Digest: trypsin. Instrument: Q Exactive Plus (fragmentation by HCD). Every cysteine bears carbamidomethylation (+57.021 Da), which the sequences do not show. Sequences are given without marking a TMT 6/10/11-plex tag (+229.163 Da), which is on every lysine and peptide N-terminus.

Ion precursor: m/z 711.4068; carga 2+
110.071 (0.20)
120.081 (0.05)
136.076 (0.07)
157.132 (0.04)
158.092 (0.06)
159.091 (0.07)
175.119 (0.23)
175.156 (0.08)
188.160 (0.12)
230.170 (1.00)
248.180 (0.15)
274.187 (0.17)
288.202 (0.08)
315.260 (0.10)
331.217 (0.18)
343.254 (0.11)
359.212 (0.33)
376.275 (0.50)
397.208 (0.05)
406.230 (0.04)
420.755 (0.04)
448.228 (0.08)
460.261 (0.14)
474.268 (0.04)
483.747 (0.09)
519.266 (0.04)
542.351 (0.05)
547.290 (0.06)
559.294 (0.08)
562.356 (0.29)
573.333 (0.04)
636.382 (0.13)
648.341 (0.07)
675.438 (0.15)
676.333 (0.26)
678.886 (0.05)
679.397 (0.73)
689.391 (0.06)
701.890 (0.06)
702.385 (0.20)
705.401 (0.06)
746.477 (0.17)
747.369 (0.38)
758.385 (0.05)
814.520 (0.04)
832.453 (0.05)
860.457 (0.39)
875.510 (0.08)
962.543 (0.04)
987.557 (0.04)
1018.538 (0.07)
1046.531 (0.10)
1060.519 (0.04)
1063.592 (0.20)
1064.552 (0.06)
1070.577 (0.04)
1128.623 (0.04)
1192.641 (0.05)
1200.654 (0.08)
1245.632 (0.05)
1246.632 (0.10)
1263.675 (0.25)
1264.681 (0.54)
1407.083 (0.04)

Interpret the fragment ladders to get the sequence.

Taking the precursor at m/z 711.4068 with its charge of 2+, we get a neutral mass of 1420.799 Da.

y ions in order from the C-terminus, measured from water plus a proton (19.018):
y1 376.275: +357.257 = K(+229.16)
y2 562.356: +186.081 = W
y3 675.438: +113.082 = L/I
y4 746.477: +71.039 = A
y5 875.510: +129.033 = E
y6 962.543: +87.033 = S
y7 1063.592: +101.049 = T
End of the y ladder to MH+: 358.21 = E with the terminal +229.16

From a start of one proton (1.007), the b ions read from the N-terminal end:
b1 359.212: +358.205 = E with the terminal +229.16
b2 460.261: +101.049 = T
b3 547.290: +87.029 = S
b4 676.333: +129.043 = E
b5 747.369: +71.036 = A
b6 860.457: +113.088 = L/I
b7 1046.531: +186.074 = W
Last b ion to MH+ minus water: 357.26 = K(+229.16)

The matching sequence is ETSEALWK, which has a calculated mass of 1420.797 Da. The steps do not tell L from I, so the letters chosen there are not shown by the ladders.

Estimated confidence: almost certain
Peak assignments: {"376.275": "y1", "562.356": "y2", "675.438": "y3", "746.477": "y4", "875.510": "y5", "962.543": "y6", "1063.592": "y7", "359.212": "b1", "460.261": "b2", "547.290": "b3", "676.333": "b4", "747.369": "b5", "860.457": "b6", "1046.531": "b7", "331.217": "a1", "648.341": "a4", "832.453": "a6", "1018.538": "a7", "159.091": "W immonium", "230.170": "tag ion"}